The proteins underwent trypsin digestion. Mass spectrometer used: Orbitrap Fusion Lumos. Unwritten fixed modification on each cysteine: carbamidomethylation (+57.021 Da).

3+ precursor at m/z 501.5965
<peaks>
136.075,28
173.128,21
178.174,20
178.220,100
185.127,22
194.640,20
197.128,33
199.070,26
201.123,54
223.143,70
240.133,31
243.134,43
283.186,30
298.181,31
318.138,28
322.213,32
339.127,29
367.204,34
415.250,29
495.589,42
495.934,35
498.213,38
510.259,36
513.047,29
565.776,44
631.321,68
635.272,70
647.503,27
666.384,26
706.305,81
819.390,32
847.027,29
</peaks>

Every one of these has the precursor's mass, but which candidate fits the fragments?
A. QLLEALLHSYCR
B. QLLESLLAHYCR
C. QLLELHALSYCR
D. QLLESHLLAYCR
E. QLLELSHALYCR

Option B, QLLESLLAHYCR. Series b and y, matched ions: 3 for A, 7 for B, 3 for C, 3 for D and 4 for E.

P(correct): 0.99
What each peak is: 136.075 imm Y; 318.138 y4++; 495.589 p-H2O+++; 498.213 y3+; 510.259 y8++; 565.776 y9-H2O++; 631.321 y10++; 635.272 y4+; 666.384 b6-H2O+; 706.305 y5+; 819.390 y6+